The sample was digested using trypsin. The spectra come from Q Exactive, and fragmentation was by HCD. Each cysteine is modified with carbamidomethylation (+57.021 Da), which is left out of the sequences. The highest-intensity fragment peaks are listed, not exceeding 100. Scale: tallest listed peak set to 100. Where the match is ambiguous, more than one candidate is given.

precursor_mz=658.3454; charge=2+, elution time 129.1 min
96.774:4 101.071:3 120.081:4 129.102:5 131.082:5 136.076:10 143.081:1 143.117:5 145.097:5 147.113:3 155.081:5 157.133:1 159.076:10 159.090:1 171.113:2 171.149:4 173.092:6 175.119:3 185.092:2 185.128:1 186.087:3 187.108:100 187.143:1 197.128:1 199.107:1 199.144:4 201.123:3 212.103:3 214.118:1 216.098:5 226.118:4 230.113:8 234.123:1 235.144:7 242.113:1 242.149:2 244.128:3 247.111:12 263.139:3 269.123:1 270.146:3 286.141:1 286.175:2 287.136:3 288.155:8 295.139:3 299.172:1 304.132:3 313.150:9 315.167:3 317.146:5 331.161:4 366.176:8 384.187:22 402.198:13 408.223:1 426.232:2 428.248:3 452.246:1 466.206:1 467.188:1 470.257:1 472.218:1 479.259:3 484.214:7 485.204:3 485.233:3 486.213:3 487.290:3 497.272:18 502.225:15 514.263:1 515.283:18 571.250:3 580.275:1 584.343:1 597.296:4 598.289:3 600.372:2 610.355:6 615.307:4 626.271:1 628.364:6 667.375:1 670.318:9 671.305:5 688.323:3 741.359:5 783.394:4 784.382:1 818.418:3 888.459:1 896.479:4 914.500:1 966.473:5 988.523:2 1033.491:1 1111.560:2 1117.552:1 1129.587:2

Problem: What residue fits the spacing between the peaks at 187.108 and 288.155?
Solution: For a gap of 101.047, the match is threonine (T), with residue mass 101.048.

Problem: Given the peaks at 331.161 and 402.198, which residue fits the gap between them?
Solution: For a gap of 71.037, the match is alanine (A), with residue mass 71.037.

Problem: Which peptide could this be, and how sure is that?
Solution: SAATALIGQTNTPA, probability 0.99

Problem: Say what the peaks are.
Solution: 101.071 is Imm-Q, 131.082 is a2, 143.081 is internal AA, 143.117 is internal IG-28, 145.097 is internal AT-28, 155.081 is internal AT-18, 157.133 is internal AL-28, 159.076 is b2, 171.113 is internal IG, 173.092 is internal AT, 185.128 is internal AL, 186.087 is internal GQ, 187.108 is y2, 199.107 is internal TP, 212.103 is b3-18, 216.098 is internal TN, 226.118 is internal AAT-18, 230.113 is b3, 244.128 is internal AAT, 269.123 is internal GQT-18, 270.146 is y3-18, 286.175 is internal TAL, 287.136 is internal GQT, 288.155 is y3, 299.172 is internal IGQ, 313.150 is b4-18, 315.167 is internal AATA, 317.146 is internal TNT, 331.161 is b4, 384.187 is b5-18, 402.198 is b5, 485.233 is y5-18, 487.290 is a6, 497.272 is b6-18, 515.283 is b6, 600.372 is a7, 610.355 is b7-18, 628.364 is b7, 667.375 is b8-18, 670.318 is y7-18, 671.305 is y7-17, 688.323 is y7, 783.394 is y8-18, 784.382 is y8-17, 896.479 is b10-18, 914.500 is b10, 1129.587 is b12

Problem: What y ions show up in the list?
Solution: y2, y3 and y7.

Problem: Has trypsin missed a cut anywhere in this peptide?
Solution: Missed sites: 0.

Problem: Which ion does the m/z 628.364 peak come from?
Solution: m/z 628.364 is identified as b7, representing the first 7 residues (SAATALI), charge 1+.